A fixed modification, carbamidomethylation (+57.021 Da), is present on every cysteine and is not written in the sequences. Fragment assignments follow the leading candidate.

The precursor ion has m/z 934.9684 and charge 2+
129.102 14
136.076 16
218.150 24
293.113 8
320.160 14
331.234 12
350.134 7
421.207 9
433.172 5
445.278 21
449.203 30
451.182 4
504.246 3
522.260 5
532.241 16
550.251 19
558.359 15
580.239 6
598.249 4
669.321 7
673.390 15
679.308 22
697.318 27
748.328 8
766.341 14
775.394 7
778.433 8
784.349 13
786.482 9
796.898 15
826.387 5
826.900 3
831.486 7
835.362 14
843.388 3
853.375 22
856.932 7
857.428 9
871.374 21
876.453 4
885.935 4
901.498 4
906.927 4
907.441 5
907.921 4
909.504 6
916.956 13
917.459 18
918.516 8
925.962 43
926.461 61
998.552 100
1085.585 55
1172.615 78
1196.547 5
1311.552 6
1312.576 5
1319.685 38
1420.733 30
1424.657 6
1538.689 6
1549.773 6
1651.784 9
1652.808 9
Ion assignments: y2 = 218.150 | y3 = 331.234 | y4 = 445.278 | y5 = 558.359 | y6 = 673.390 | y8 = 901.498 | y9 = 998.552 | y10 = 1085.585 | y11 = 1172.615 | y12 = 1319.685 | y13 = 1420.733 | y14 = 1549.773 | y14(2+) = 775.394 | b3 = 320.160 | b4 = 449.203 | b5 = 550.251 | b6 = 697.318 | b7 = 784.349 | b8 = 871.374 | b11 = 1196.547 | b13 = 1424.657 | b14 = 1538.689 | b15 = 1651.784 | b5-H2O = 532.241 | b6-H2O = 679.308 | b7-H2O = 766.341 | b8-H2O = 853.375 | a2 = 129.102 | a4 = 421.207 | a6 = 669.321 | a8 = 843.388 | precursor-H2O(2+) = 925.962 | precursor-NH3(2+) = 926.461 | int. YE = 293.113 | int. GYE = 350.134 | int. GYET = 451.182 | imm Y = 136.076
Suggested sequence: VGYETFSSPDLDLNLKA
How sure: high, 99%
Alternatives: none
PTMs: none; Monoisotopic mass: 1867.9204 Da; Explained intensity: 80%; Cleavages seen: 12 of 16; Precursor neutral mass: 1867.922 Da

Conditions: Fragmentation by HCD. Material: synthetic peptides.